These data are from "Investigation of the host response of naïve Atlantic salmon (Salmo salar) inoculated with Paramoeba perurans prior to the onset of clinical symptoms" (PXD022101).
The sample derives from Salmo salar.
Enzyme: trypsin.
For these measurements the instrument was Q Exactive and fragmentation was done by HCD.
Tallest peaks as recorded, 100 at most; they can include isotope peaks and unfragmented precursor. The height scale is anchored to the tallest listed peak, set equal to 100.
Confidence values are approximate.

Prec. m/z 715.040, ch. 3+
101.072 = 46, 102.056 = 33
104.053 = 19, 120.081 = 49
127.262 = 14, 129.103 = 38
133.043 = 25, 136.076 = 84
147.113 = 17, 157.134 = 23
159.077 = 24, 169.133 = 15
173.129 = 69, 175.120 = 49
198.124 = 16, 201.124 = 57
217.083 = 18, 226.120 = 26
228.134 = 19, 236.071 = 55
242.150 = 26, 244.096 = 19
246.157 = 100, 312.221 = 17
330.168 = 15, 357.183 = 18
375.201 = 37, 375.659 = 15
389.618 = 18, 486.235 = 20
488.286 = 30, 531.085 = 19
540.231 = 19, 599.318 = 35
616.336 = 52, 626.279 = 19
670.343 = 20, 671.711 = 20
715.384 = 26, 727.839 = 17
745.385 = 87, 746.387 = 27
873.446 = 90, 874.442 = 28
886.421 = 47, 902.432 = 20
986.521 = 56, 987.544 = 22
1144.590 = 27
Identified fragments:
- 101.072: imm(Q)
- 102.056: imm(E)
- 159.077: AS internal
- 173.129: IS-CO internal
- 175.120: y1
- 201.124: IS internal
- 217.083: SE internal
- 226.120: b2-NH3
- 242.150: LQ internal
- 246.157: y2
- 330.168: SEI internal
- 357.183: b3
- 375.201: y3
- 486.235: b4
- 488.286: y4
- 599.318: b5
- 616.336: y5
- 670.343: b6
- 745.385: y6
- 746.387: y6+i
- 873.446: y7
- 874.442: y7+i
- 886.421: b8
- 986.521: y8
- 1144.590: y10
Putative peptide: [Carbamidomethyl]-GKNEIASEISALQEQLEAR (prob. 0.50); or GK[Carbamidomethyl]NEIASEISALQEQLEAR (prob. 0.25); or other (prob. 0.25)
Measured neutral mass: 2142.098 Da